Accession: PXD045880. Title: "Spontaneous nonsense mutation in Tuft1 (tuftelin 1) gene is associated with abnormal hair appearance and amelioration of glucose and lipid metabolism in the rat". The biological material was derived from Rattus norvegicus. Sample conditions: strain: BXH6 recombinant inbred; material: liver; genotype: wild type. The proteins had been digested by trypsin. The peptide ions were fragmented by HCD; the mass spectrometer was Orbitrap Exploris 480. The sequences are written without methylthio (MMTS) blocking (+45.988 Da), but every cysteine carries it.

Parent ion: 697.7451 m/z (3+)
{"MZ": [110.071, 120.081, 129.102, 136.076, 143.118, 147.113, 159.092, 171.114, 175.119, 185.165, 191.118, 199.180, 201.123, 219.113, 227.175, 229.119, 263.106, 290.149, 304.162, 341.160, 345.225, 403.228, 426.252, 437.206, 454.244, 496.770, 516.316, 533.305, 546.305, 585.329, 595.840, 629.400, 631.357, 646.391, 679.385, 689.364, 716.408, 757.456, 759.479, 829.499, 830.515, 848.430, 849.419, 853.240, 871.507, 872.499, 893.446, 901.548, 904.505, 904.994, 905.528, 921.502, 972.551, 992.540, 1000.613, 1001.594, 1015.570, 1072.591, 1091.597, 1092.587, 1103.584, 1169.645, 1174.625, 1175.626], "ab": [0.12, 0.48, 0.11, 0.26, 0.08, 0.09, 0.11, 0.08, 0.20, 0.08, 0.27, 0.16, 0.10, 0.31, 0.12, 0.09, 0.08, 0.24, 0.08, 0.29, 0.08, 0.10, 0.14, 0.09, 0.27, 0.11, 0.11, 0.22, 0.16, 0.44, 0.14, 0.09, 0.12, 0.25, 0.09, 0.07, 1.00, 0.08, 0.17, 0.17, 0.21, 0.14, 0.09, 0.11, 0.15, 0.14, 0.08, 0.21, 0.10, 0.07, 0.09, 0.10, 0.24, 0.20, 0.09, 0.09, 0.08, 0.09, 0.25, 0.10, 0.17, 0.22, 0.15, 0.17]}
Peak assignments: y1 (175.119) | y3 (345.225) | y5 (533.305) | y6 (646.391) | y7 (759.479) | y8 (830.515) | y9 (901.548) | y10 (1000.613) | b2 (227.175) | b8 (921.502) | b9 (992.540) | b9²⁺ (496.770) | b10 (1091.597) | b10²⁺ (546.305) | b11²⁺ (595.840) | b12²⁺ (631.357) | a2 (199.180) | imm(H) (110.071) | imm(W) (159.092)
Shortlist:
1. LLWHGTNVAVVAAILTSGLR (99%)
Modifications: none
Elemental formula: C96H159N27O25
Calculated monoisotopic mass: 2090.2000 Da
Explained intensity: 29%
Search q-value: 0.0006
Organism: Rattus norvegicus
Neutral mass: 2090.213 Da
Probably mixed in: AFAMTNQILVER [z=2] - b2 (219.113) | b3 (290.149) | y2 (304.162) | y3 (403.228) | y4 (516.316) | y5 (629.400) | y6 (757.456) | y7 (871.507) | y8 (972.551) | y9 (1103.584) | y10 (1174.625)